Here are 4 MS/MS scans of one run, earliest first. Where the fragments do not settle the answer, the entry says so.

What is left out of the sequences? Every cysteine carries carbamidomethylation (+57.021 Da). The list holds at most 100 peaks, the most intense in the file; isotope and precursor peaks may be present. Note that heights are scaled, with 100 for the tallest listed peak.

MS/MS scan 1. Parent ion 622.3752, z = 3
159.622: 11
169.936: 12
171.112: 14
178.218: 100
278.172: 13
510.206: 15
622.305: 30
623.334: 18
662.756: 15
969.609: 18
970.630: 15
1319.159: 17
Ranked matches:
1. VAAK(gg)LEVAPISDIIAIK | 0.60
Observed mass: 1864.104 Da
Fragment annotation:
b2	171.112
y9	969.609

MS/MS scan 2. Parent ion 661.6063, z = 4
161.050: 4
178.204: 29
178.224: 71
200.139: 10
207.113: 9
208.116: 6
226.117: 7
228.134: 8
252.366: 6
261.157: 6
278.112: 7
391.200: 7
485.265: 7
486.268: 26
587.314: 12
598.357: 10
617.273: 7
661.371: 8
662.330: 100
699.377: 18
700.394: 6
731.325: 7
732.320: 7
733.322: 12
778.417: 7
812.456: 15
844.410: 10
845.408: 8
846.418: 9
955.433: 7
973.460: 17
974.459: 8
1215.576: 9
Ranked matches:
1. (ac)-ATLKDQLIYNLLK(gg)EEQTPQNK | 0.90
Mass error: +1.7 ppm; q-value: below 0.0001; Source protein: L-lactate dehydrogenase A chain (LDHA, P00338); Observed mass: 2642.396 Da
Fragment annotation:
y2	261.157
int. IYN	391.200
y4	486.268
y5	587.314
int. LLK(gg)E	598.357
b6	699.377
y12^2	778.417
b7	812.456
y7	844.410
y7 isotope	845.408
y7 2nd isotope	846.418
y8-18	955.433
y8	973.460
y8 isotope	974.459
y9	1215.576

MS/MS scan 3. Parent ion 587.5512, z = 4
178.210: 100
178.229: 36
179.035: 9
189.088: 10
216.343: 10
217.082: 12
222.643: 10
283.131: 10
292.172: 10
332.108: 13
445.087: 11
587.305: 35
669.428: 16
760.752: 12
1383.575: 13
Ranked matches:
1. SEDISK(gg)FDWLDLDPLSKPK | 0.60
Observed mass: 2346.176 Da
Fragment annotation:
a2	189.088
b2	217.082
b3	332.108
y6	669.428

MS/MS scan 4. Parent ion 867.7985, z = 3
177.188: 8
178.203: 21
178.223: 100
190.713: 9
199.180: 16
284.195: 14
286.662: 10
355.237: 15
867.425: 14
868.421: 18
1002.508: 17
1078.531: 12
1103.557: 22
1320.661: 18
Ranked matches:
1. ILGLAIESQDAGIK(gg)TITMLDEQK | 0.60
Observed mass: 2600.374 Da
Fragment annotation:
a2	199.180
b3	284.195
int. LGLA	355.237
y9	1078.531
y10	1320.661

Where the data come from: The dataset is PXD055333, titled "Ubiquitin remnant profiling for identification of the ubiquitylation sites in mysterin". The sample under study is from Homo sapiens. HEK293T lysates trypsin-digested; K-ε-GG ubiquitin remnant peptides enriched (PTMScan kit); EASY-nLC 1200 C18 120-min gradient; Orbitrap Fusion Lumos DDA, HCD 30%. Sample conditions: strain: HEK293T; material: cells; genotype: mysterin ATPase mutant (K2426A/K2775A) overexpression; extract: K-ε-GG ubiquitin remnant peptide enrichment. The digesting enzyme was trypsin. The spectra come from Orbitrap Fusion Lumos, and fragmentation was by HCD.